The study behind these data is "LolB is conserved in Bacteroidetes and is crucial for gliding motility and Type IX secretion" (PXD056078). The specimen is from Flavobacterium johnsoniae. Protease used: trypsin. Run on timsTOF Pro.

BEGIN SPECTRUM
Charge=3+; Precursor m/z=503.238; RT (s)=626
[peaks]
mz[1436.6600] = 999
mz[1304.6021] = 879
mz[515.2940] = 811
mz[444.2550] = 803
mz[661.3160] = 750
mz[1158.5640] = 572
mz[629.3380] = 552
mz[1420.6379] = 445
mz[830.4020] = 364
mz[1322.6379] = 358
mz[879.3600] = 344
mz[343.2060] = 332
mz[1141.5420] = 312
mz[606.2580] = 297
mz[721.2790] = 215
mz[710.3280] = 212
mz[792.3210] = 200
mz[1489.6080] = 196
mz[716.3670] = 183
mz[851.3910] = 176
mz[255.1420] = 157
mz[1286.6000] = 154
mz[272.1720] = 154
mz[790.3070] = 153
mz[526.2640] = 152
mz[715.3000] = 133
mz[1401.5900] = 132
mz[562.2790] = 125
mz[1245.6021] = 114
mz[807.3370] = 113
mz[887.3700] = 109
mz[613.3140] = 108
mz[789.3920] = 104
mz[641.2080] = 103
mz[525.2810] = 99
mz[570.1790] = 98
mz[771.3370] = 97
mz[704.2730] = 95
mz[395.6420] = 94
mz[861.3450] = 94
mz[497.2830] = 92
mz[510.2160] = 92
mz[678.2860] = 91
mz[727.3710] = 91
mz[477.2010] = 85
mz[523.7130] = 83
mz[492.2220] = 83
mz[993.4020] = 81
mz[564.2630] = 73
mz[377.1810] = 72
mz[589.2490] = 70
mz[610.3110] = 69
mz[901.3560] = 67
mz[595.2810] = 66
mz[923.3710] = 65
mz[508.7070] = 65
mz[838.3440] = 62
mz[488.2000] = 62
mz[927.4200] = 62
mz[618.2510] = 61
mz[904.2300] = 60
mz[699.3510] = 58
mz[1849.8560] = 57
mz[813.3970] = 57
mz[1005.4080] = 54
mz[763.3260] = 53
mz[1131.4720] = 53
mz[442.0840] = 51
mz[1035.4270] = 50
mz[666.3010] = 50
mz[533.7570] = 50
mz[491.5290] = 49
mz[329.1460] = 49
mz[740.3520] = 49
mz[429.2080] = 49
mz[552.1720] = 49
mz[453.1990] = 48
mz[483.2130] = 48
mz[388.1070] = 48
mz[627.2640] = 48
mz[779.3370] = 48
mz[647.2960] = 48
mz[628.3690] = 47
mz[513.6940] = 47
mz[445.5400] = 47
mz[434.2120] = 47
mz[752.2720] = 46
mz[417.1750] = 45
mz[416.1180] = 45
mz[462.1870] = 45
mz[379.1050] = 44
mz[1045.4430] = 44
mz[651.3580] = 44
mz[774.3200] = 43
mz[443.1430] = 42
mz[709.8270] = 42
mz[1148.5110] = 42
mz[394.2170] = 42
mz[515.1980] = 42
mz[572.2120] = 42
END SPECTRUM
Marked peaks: 255.1420 [y2-17] | 272.1720 [y2] | 343.2060 [y3] | 444.2550 [y4] | 488.2000 [b9-18^2] | 492.2220 [int(DYGR)] | 497.2830 [y5-18] | 515.2940 [y5] | 523.7130 [b10-18^2] | 629.3380 [y6] | 661.3160 [y12^2] | 678.2860 [b6] | 699.3510 [y7-17] | 709.8270 [y13-18^2] | 716.3670 [y7] | 774.3200 [b7-18] | 792.3210 [b7] | 813.3970 [y8-17] | 830.4020 [y8] | 861.3450 [b8-18] | 879.3600 [b8] | 927.4200 [y9-18] | 993.4020 [b9] | 1141.5420 [y11-17] | 1158.5640 [y11] | 1304.6021 [y12-17] | 1436.6600 [y13]
Candidate peptides:
  ADYGRN[+0.9840]NSNATAPR, probable, 90%
PTMs: deamidation on N6
Chemical formula: C60H94N22O24
Share of listed intensity explained: 56%
Backbone bonds with an ion: 10 of 13
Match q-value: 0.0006
Protein match: DUF3300 domain-containing protein (SAMN05444388_102334, A0A1M5J0N9)
Position in protein: 313-326
Order not shown by the fragments: G4-N6, P13-R14